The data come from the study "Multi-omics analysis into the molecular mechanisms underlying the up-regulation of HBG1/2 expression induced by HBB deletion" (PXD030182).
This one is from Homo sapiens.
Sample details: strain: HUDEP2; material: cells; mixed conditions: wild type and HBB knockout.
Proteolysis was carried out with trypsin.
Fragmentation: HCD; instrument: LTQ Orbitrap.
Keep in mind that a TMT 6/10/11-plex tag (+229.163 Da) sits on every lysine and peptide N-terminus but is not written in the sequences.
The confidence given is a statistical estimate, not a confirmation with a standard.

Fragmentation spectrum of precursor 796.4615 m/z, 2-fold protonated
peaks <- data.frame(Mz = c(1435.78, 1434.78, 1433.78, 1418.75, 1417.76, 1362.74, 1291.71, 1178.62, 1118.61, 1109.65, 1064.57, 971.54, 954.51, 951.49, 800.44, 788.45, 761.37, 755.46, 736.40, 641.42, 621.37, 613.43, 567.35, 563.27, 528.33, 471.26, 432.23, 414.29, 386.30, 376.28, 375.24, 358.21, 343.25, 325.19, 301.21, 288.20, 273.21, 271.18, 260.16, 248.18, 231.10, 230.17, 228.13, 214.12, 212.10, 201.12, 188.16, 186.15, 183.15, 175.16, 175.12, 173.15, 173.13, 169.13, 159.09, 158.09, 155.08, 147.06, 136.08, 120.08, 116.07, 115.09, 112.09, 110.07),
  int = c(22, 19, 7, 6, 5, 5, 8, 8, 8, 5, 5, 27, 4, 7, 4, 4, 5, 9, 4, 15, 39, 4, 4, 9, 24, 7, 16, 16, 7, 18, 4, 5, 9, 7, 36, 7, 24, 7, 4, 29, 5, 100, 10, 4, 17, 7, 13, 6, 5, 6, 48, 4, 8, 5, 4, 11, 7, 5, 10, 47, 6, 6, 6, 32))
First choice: ALNLNTDFVSLR, probability 0.90
Species: Homo sapiens
Ion assignments: 230.17 cleaved tag; 175.12 y1; 120.08 F immonium; 621.37 y5; 301.21 b1; 971.54 b7; 528.33 b3; 273.21 a1; 414.29 b2; 641.42 b4; 158.09 y1-NH3; 228.13 internal LN; 755.46 b5; 173.13 internal SL-CO; 1178.62 y10; 1118.61 b8; 1291.71 y11; 271.18 y2-NH3; 951.49 y8; 288.20 y2; 201.12 internal SL; 386.30 a2; 112.09 R-NH3 immonium; 1064.57 y9; 358.21 y3-NH3; 736.40 y6; 613.43 a4; 954.51 b7-NH3; 375.24 y3